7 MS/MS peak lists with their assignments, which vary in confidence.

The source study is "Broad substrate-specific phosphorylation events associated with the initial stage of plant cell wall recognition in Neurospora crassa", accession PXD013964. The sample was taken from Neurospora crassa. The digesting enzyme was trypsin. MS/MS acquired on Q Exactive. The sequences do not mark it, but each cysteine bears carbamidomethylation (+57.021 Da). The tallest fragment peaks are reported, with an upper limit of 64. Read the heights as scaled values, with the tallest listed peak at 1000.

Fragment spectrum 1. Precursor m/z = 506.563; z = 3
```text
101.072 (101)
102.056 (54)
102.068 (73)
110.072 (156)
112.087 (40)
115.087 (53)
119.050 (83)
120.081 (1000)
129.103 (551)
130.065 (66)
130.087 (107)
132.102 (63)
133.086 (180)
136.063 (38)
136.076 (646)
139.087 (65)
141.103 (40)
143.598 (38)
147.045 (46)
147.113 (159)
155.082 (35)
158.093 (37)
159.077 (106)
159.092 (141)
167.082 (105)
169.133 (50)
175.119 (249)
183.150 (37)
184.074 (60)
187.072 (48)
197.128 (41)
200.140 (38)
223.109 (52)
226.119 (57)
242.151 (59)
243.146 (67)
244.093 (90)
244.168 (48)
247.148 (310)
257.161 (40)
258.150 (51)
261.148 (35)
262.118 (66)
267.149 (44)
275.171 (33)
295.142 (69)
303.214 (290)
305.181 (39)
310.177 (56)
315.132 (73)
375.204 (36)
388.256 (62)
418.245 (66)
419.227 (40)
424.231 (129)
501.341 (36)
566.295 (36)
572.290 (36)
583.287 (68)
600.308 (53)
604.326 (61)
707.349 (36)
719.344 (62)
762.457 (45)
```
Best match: none found
Neutral mass: 1516.667 Da

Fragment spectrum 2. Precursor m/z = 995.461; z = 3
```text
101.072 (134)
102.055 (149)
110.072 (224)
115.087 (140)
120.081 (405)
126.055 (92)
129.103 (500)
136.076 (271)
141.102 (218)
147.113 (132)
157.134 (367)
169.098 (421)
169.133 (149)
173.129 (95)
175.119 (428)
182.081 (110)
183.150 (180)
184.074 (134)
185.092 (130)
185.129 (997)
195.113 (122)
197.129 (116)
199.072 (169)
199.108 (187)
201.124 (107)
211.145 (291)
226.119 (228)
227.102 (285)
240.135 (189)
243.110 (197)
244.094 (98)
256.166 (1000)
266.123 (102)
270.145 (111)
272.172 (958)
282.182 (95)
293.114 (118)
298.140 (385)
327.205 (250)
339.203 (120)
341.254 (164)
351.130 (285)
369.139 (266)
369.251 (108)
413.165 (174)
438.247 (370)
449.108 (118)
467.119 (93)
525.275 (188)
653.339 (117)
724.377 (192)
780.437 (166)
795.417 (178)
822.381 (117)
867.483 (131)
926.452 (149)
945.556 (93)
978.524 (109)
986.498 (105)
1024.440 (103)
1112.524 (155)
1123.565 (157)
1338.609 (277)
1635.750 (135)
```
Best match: LAALATADHQMKPAEPEADMAAQSPS[Phospho]PR
Posterior probability: 98%
Elemental formula: C122H199N36O45PS2 | Intensity explained: 61% | Bonds covered: 7 of 27 | Neutral mass: 2983.361 Da
Ions assigned:
```text
101.072 (134) (Imm-Q)
102.055 (149) (Imm-E)
110.072 (224) (Imm-H)
115.087 (140) (n/a)
120.081 (405) (n/a)
126.055 (92) (n/a)
129.103 (500) (n/a)
136.076 (271) (n/a)
141.102 (218) (int PA-CO)
147.113 (132) (n/a)
157.134 (367) (a2)
169.098 (421) (int PA)
169.133 (149) (n/a)
173.129 (95) (n/a)
175.119 (428) (y1)
182.081 (110) (n/a)
183.150 (180) (n/a)
184.074 (134) (n/a)
185.092 (130) (int SP)
185.129 (997) (b2)
195.113 (122) (n/a)
197.129 (116) (n/a)
199.072 (169) (n/a)
199.108 (187) (int EP-CO)
201.124 (107) (n/a)
211.145 (291) (n/a)
226.119 (228) (n/a)
227.102 (285) (int EP)
240.135 (189) (n/a)
243.110 (197) (n/a)
244.094 (98) (n/a)
256.166 (1000) (b3)
266.123 (102) (int HQ)
270.145 (111) (n/a)
272.172 (958) (y2)
282.182 (95) (n/a)
293.114 (118) (n/a)
298.140 (385) (int PAE)
327.205 (250) (int AALA)
339.203 (120) (n/a)
341.254 (164) (a4)
351.130 (285) (n/a)
369.139 (266) (n/a)
369.251 (108) (b4)
413.165 (174) (int PEAD)
438.247 (370) (y4-H3PO4)
449.108 (118) (n/a)
467.119 (93) (n/a)
525.275 (188) (y5-H3PO4)
653.339 (117) (y6-H3PO4)
724.377 (192) (y7-H3PO4)
780.437 (166) (n/a)
795.417 (178) (y8-H3PO4)
822.381 (117) (n/a)
867.483 (131) (n/a)
926.452 (149) (y9-H3PO4)
945.556 (93) (n/a)
978.524 (109) (n/a)
986.498 (105) (n/a)
1024.440 (103) (y9)
1112.524 (155) (y11-H3PO4)
1123.565 (157) (b11)
1338.609 (277) (y13-H3PO4)
1635.750 (135) (y16-H3PO4)
```

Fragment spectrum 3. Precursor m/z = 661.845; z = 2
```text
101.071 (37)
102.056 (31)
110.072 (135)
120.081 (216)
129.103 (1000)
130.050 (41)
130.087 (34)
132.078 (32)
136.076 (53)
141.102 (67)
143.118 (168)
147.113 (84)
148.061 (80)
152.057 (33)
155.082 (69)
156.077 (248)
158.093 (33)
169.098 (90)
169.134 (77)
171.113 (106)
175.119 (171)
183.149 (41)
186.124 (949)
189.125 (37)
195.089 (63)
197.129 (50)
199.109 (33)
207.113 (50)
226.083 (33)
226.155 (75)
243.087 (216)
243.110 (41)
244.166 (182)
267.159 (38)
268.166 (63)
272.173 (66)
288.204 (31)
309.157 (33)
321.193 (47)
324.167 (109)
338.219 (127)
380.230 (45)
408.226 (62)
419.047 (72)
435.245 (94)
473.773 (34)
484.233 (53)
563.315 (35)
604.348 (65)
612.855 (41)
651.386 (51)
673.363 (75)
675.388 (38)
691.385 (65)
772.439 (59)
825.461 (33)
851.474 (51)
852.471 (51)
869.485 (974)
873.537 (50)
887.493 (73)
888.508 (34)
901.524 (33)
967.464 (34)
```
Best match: GLGKPVS[Phospho]TTNLR
Posterior probability: 90%
Also possible: GLGKPVST[Phospho]TNLR [5%]
Localization is not certain.
Elemental formula: C53H96N17O20P | Intensity explained: 29% | Bonds covered: 5 of 11 | Neutral mass: 1321.675 Da
Ions assigned for the leading candidate:
```text
101.071 (37) (n/a)
102.056 (31) (n/a)
110.072 (135) (n/a)
120.081 (216) (n/a)
129.103 (1000) (n/a)
130.050 (41) (n/a)
130.087 (34) (n/a)
132.078 (32) (n/a)
136.076 (53) (n/a)
141.102 (67) (n/a)
143.118 (168) (a2)
147.113 (84) (n/a)
148.061 (80) (n/a)
152.057 (33) (n/a)
155.082 (69) (n/a)
156.077 (248) (n/a)
158.093 (33) (y1-NH3)
169.098 (90) (n/a)
169.134 (77) (n/a)
171.113 (106) (b2)
175.119 (171) (y1)
183.149 (41) (n/a)
186.124 (949) (n/a)
189.125 (37) (n/a)
195.089 (63) (n/a)
197.129 (50) (n/a)
199.109 (33) (n/a)
207.113 (50) (n/a)
226.083 (33) (n/a)
226.155 (75) (n/a)
243.087 (216) (n/a)
243.110 (41) (n/a)
244.166 (182) (n/a)
267.159 (38) (n/a)
268.166 (63) (b6-NH3²⁺)
272.173 (66) (n/a)
288.204 (31) (y2)
309.157 (33) (n/a)
321.193 (47) (n/a)
324.167 (109) (n/a)
338.219 (127) (b4-H2O)
380.230 (45) (n/a)
408.226 (62) (n/a)
419.047 (72) (n/a)
435.245 (94) (y8-H3PO4²⁺)
473.773 (34) (n/a)
484.233 (53) (y8²⁺)
563.315 (35) (n/a)
604.348 (65) (y5)
612.855 (41) (precursor-H3PO4²⁺)
651.386 (51) (n/a)
673.363 (75) (y6-H3PO4)
675.388 (38) (n/a)
691.385 (65) (n/a)
772.439 (59) (y7-H3PO4)
825.461 (33) (n/a)
851.474 (51) (n/a)
852.471 (51) (n/a)
869.485 (974) (y8-H3PO4)
873.537 (50) (n/a)
887.493 (73) (n/a)
888.508 (34) (n/a)
901.524 (33) (n/a)
967.464 (34) (y8)
```

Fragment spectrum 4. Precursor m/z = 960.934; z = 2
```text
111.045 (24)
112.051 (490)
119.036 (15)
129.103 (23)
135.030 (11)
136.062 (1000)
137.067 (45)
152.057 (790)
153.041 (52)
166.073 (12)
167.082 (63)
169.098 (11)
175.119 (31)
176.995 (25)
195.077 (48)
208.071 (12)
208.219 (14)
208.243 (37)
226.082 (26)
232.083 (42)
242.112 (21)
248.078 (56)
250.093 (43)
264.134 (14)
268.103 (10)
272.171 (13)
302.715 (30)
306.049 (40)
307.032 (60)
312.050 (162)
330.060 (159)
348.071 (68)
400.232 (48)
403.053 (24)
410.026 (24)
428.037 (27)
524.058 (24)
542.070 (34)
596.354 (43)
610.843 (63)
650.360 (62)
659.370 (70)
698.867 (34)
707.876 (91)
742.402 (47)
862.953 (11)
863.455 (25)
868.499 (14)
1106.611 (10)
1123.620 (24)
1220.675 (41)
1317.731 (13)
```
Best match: S[Phospho]TAPS[Phospho]PPPSAGSKPVPQR
Posterior probability: 80%
Also possible: ST[Phospho]APS[Phospho]PPPSAGSKPVPQR [10%]
Localization is not certain.
Neutral mass: 1919.853 Da
Ions assigned for the leading candidate:
```text
111.045 (24) (n/a)
112.051 (490) (n/a)
119.036 (15) (n/a)
129.103 (23) (n/a)
135.030 (11) (n/a)
136.062 (1000) (n/a)
137.067 (45) (n/a)
152.057 (790) (n/a)
153.041 (52) (n/a)
166.073 (12) (n/a)
167.082 (63) (n/a)
169.098 (11) (n/a)
175.119 (31) (y1)
176.995 (25) (n/a)
195.077 (48) (n/a)
208.071 (12) (n/a)
208.219 (14) (n/a)
208.243 (37) (n/a)
226.082 (26) (n/a)
232.083 (42) (n/a)
242.112 (21) (b3-H3PO4)
248.078 (56) (n/a)
250.093 (43) (n/a)
264.134 (14) (n/a)
268.103 (10) (n/a)
272.171 (13) (n/a)
302.715 (30) (n/a)
306.049 (40) (n/a)
307.032 (60) (n/a)
312.050 (162) (n/a)
330.060 (159) (n/a)
348.071 (68) (n/a)
400.232 (48) (y3)
403.053 (24) (n/a)
410.026 (24) (n/a)
428.037 (27) (n/a)
524.058 (24) (n/a)
542.070 (34) (n/a)
596.354 (43) (y5)
610.843 (63) (y12²⁺)
650.360 (62) (y13-H2O²⁺)
659.370 (70) (y13²⁺)
698.867 (34) (n/a)
707.876 (91) (n/a)
742.402 (47) (y15-H3PO4²⁺)
862.953 (11) (n/a)
863.455 (25) (n/a)
868.499 (14) (y8)
1106.611 (10) (n/a)
1123.620 (24) (y11)
1220.675 (41) (y12)
1317.731 (13) (y13)
```

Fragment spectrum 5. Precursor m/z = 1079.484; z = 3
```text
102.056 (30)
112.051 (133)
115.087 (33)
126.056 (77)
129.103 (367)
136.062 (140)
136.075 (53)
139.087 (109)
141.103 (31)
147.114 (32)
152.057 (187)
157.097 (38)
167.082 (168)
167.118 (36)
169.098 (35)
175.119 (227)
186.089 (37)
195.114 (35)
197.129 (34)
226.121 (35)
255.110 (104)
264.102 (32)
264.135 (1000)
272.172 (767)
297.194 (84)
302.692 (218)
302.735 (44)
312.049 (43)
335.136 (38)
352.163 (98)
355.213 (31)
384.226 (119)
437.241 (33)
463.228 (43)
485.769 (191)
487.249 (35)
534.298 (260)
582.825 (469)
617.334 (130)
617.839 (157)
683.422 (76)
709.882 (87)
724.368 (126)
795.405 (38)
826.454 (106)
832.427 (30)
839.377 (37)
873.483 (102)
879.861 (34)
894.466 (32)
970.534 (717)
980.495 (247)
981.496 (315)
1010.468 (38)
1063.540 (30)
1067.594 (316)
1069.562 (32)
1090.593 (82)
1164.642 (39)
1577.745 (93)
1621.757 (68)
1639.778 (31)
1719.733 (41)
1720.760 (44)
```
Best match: SS[Phospho]PTWGGRPDQPMSRANS[Phospho]PPPPSLINSSR
Posterior probability: 40%
Also possible: S[Phospho]SPTWGGRPDQPMSRANS[Phospho]PPPPSLINSSR [35%]; SSPT[Phospho]WGGRPDQPMSRANS[Phospho]PPPPSLINSSR [5%]
Localization is not certain.
Neutral mass: 3235.430 Da
Ions assigned for the leading candidate:
```text
102.056 (30) (n/a)
112.051 (133) (n/a)
115.087 (33) (n/a)
126.056 (77) (n/a)
129.103 (367) (n/a)
136.062 (140) (n/a)
136.075 (53) (n/a)
139.087 (109) (n/a)
141.103 (31) (n/a)
147.114 (32) (n/a)
152.057 (187) (n/a)
157.097 (38) (n/a)
167.082 (168) (n/a)
167.118 (36) (n/a)
169.098 (35) (n/a)
175.119 (227) (y1)
186.089 (37) (n/a)
195.114 (35) (n/a)
197.129 (34) (n/a)
226.121 (35) (n/a)
255.110 (104) (n/a)
264.102 (32) (n/a)
264.135 (1000) (n/a)
272.172 (767) (n/a)
297.194 (84) (n/a)
302.692 (218) (n/a)
302.735 (44) (n/a)
312.049 (43) (n/a)
335.136 (38) (n/a)
352.163 (98) (n/a)
355.213 (31) (n/a)
384.226 (119) (n/a)
437.241 (33) (y8²⁺)
463.228 (43) (y4)
485.769 (191) (y9²⁺)
487.249 (35) (n/a)
534.298 (260) (y10²⁺)
582.825 (469) (y11²⁺)
617.334 (130) (y12-H3PO4²⁺)
617.839 (157) (y12-H3PO4²⁺+i)
683.422 (76) (n/a)
709.882 (87) (y14-H3PO4²⁺)
724.368 (126) (n/a)
795.405 (38) (n/a)
826.454 (106) (n/a)
832.427 (30) (n/a)
839.377 (37) (n/a)
873.483 (102) (y8)
879.861 (34) (n/a)
894.466 (32) (n/a)
970.534 (717) (y9)
980.495 (247) (n/a)
981.496 (315) (n/a)
1010.468 (38) (n/a)
1063.540 (30) (n/a)
1067.594 (316) (y10)
1069.562 (32) (n/a)
1090.593 (82) (n/a)
1164.642 (39) (y11)
1577.745 (93) (n/a)
1621.757 (68) (n/a)
1639.778 (31) (n/a)
1719.733 (41) (n/a)
1720.760 (44) (n/a)
```

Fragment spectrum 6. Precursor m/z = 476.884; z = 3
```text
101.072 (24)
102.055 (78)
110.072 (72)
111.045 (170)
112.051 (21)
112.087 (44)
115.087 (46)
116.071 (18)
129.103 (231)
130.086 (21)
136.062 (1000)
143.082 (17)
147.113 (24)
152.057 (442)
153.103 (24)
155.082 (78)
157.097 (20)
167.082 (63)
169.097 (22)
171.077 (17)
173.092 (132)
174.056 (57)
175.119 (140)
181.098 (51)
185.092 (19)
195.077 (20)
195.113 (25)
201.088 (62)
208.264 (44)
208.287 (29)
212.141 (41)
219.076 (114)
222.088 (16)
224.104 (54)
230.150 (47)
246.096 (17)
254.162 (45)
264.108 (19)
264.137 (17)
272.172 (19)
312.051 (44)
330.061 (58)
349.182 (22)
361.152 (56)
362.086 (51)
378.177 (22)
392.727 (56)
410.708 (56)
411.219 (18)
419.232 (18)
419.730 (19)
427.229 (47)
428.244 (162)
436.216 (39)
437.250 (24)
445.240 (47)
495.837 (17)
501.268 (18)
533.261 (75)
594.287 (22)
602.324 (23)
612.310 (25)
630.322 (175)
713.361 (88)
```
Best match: AETSTKT[Phospho]PPSSSR
Posterior probability: 85%
Also possible: AETS[Phospho]TKTPPSSSR [5%]; AET[Phospho]STKTPPSSSR [5%]
Localization is not certain.
Elemental formula: C54H94N17O26P | Intensity explained: 19% | Bonds covered: 6 of 12 | Neutral mass: 1427.630 Da
Ions assigned for the leading candidate:
```text
101.072 (24) (n/a)
102.055 (78) (Imm-E)
110.072 (72) (n/a)
111.045 (170) (n/a)
112.051 (21) (n/a)
112.087 (44) (Imm-R-NH3)
115.087 (46) (n/a)
116.071 (18) (n/a)
129.103 (231) (n/a)
130.086 (21) (n/a)
136.062 (1000) (n/a)
143.082 (17) (n/a)
147.113 (24) (n/a)
152.057 (442) (n/a)
153.103 (24) (n/a)
155.082 (78) (n/a)
157.097 (20) (n/a)
167.082 (63) (n/a)
169.097 (22) (n/a)
171.077 (17) (n/a)
173.092 (132) (a2)
174.056 (57) (n/a)
175.119 (140) (y1)
181.098 (51) (n/a)
185.092 (19) (n/a)
195.077 (20) (n/a)
195.113 (25) (n/a)
201.088 (62) (b2)
208.264 (44) (n/a)
208.287 (29) (n/a)
212.141 (41) (n/a)
219.076 (114) (n/a)
222.088 (16) (n/a)
224.104 (54) (n/a)
230.150 (47) (n/a)
246.096 (17) (n/a)
254.162 (45) (n/a)
264.108 (19) (n/a)
264.137 (17) (n/a)
272.172 (19) (n/a)
312.051 (44) (n/a)
330.061 (58) (n/a)
349.182 (22) (y3)
361.152 (56) (n/a)
362.086 (51) (n/a)
378.177 (22) (n/a)
392.727 (56) (n/a)
410.708 (56) (n/a)
411.219 (18) (n/a)
419.232 (18) (n/a)
419.730 (19) (n/a)
427.229 (47) (n/a)
428.244 (162) (n/a)
436.216 (39) (y4)
437.250 (24) (n/a)
445.240 (47) (n/a)
495.837 (17) (n/a)
501.268 (18) (n/a)
533.261 (75) (y5)
594.287 (22) (n/a)
602.324 (23) (n/a)
612.310 (25) (y6-H2O)
630.322 (175) (y6)
713.361 (88) (y7-H3PO4)
```

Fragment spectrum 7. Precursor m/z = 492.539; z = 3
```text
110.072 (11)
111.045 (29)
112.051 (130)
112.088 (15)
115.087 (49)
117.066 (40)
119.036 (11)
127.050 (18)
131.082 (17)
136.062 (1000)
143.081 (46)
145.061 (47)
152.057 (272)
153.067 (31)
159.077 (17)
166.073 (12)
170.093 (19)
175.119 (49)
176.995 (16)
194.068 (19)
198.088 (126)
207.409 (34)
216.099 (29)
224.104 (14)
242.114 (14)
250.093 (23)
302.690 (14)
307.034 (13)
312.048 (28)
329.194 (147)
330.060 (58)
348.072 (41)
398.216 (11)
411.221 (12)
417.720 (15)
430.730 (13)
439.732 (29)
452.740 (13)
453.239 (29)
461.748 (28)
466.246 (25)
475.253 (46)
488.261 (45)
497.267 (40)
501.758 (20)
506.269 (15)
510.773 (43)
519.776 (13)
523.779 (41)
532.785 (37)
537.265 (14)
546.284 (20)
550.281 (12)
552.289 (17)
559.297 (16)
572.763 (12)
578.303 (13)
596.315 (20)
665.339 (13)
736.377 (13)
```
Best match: GS[Phospho]AAATSRPTS[Phospho]PGR
Posterior probability: 45%
Also possible: GSAAATS[Phospho]RPTS[Phospho]PGR [25%]; GSAAAT[Phospho]SRPTS[Phospho]PGR [15%]
Localization is not certain.
Neutral mass: 1474.595 Da
Ions assigned for the leading candidate:
```text
110.072 (11) (n/a)
111.045 (29) (n/a)
112.051 (130) (n/a)
112.088 (15) (Imm-R-NH3)
115.087 (49) (n/a)
117.066 (40) (n/a)
119.036 (11) (n/a)
127.050 (18) (b2-H3PO4)
131.082 (17) (n/a)
136.062 (1000) (n/a)
143.081 (46) (n/a)
145.061 (47) (n/a)
152.057 (272) (n/a)
153.067 (31) (n/a)
159.077 (17) (n/a)
166.073 (12) (n/a)
170.093 (19) (n/a)
175.119 (49) (y1)
176.995 (16) (n/a)
194.068 (19) (n/a)
198.088 (126) (b3-H3PO4)
207.409 (34) (n/a)
216.099 (29) (n/a)
224.104 (14) (n/a)
242.114 (14) (n/a)
250.093 (23) (n/a)
302.690 (14) (n/a)
307.034 (13) (n/a)
312.048 (28) (n/a)
329.194 (147) (y3)
330.060 (58) (n/a)
348.072 (41) (n/a)
398.216 (11) (y4-H3PO4)
411.221 (12) (n/a)
417.720 (15) (n/a)
430.730 (13) (n/a)
439.732 (29) (n/a)
452.740 (13) (n/a)
453.239 (29) (n/a)
461.748 (28) (n/a)
466.246 (25) (n/a)
475.253 (46) (n/a)
488.261 (45) (n/a)
497.267 (40) (n/a)
501.758 (20) (n/a)
506.269 (15) (y10-H3PO4²⁺)
510.773 (43) (n/a)
519.776 (13) (n/a)
523.779 (41) (n/a)
532.785 (37) (n/a)
537.265 (14) (n/a)
546.284 (20) (n/a)
550.281 (12) (n/a)
552.289 (17) (n/a)
559.297 (16) (n/a)
572.763 (12) (n/a)
578.303 (13) (n/a)
596.315 (20) (y6-H3PO4)
665.339 (13) (n/a)
736.377 (13) (n/a)
```